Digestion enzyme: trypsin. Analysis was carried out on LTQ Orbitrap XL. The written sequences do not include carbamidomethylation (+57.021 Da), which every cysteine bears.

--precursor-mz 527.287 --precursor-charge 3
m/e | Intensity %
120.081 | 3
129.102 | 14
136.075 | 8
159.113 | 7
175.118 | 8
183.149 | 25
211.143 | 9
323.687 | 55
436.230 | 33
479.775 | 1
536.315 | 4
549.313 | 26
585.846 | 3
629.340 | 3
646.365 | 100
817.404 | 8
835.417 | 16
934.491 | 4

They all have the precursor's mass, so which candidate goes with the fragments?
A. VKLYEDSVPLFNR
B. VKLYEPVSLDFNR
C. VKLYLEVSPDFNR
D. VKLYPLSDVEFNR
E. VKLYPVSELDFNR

A
A count of matched b and y ions gives 7 for A, 2 for B, 2 for C, 2 for D and 2 for E.

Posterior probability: 90%
Ion assignments: 120.081 immonium F; 136.075 immonium Y; 175.118 y1+; 211.143 b2-NH3+; 323.687 y5++; 436.230 y3+; 549.313 y4+; 629.340 y5-NH3+; 646.365 y5+; 817.404 b7-H2O+; 835.417 b7+; 934.491 b8+